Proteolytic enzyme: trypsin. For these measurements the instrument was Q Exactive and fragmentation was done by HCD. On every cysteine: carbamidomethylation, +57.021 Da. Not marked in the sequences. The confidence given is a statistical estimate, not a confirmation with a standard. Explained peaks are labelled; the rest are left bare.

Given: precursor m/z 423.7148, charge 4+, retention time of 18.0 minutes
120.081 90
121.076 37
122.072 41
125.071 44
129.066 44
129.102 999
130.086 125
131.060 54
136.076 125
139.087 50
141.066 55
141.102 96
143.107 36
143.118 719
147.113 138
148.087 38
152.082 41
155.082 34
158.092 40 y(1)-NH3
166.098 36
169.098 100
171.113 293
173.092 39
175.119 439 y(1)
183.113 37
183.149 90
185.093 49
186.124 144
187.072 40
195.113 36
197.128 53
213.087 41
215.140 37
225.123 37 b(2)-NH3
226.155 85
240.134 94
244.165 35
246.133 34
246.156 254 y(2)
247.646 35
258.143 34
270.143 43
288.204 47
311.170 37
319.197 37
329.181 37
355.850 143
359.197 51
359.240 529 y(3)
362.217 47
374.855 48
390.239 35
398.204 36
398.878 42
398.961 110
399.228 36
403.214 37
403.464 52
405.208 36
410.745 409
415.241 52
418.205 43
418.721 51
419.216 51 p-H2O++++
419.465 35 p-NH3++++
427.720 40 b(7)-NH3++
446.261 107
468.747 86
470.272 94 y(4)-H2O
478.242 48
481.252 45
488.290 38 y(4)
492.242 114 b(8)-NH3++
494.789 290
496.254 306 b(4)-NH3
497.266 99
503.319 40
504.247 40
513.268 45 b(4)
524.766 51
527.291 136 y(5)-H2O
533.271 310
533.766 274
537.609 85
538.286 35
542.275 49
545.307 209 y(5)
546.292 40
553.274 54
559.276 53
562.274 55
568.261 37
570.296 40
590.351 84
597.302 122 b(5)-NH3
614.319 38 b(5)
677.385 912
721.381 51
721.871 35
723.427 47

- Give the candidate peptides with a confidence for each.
  QLRDTKEEM(+15.99)GELAR
Match confidence: firm
Probable co-eluting peptide: AVSSLATAK, 2+, precursor 424.25. Ions: 147.113 y(1), 171.113 b(2), 258.143 b(3), 319.197 y(3), 503.319 y(5), 590.351 y(6), 677.385 y(7)